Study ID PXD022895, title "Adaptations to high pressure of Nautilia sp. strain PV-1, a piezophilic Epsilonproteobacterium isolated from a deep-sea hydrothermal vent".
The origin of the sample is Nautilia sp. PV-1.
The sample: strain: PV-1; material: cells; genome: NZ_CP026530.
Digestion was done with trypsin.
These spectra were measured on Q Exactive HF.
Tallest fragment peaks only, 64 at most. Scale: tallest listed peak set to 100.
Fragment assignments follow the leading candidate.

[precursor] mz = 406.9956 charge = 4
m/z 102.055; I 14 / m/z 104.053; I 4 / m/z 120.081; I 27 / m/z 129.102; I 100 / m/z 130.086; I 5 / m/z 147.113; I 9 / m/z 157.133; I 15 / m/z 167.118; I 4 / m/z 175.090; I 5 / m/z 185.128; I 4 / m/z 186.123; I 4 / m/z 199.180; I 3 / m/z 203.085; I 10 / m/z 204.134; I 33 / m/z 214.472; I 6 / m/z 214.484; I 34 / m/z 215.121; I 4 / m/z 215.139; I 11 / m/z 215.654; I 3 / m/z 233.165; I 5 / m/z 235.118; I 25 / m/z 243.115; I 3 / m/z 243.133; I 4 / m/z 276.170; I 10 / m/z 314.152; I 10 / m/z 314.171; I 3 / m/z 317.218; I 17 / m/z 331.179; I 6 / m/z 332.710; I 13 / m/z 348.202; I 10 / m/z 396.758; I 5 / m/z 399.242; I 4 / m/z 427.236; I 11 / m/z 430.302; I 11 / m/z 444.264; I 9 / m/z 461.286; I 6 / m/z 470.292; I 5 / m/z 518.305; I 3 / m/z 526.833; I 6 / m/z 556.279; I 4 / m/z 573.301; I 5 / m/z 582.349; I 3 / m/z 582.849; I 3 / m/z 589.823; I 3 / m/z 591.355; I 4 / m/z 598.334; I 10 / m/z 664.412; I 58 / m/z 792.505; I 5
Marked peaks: 147.113 y1 +K | 204.134 y2 +G | 317.218 y3 +I | 430.302 y4 +L | 215.654 y4(2+) | 664.412 y6 +PH | 332.710 y6(2+) | 792.505 y7 +K | 396.758 y7(2+) | 470.292 y8(2+) +F | 526.833 y9(2+) +L | 591.355 y10(2+) +E | 331.179 b3 +KMA | 444.264 b4 +L | 573.301 b5 +E | 598.334 b10(2+) | 129.102 y1-18 | 130.086 y1-17 | 186.123 y2-18 | 582.349 y10-18(2+) | 243.115 b2-17 | 314.152 b3-17 | 427.236 b4-17 | 556.279 b5-17 | 589.823 b10-17(2+) | 157.133 int. AL-28 | 175.090 int. MA-28 | 185.128 int. AL | 203.085 int. MA | 215.139 int. LE-28 | 235.118 int. PH | 243.133 int. LE | 276.170 int. FK | 314.171 int. ALE | 348.202 int. PHL | 461.286 int. PHLI | 518.305 int. PHLIG | 102.055 imm(E) | 104.053 imm(M) | 120.081 imm(F) | 582.849 y10-18(2+) M+1
Candidates, best first:
#1 KMALELFKPHLIGK | secure
Modified residues: none; Formula: C77H129N19O17S; Calculated mass: 1623.9535 Da; Explained intensity: 89%; Protein match: DNA-directed RNA polymerase subunit beta' (rpoC, B9L7J7); Protein positions: 375-388; Neutral mass: 1623.953 Da; Order taken from the database: K1-A3, P9-H10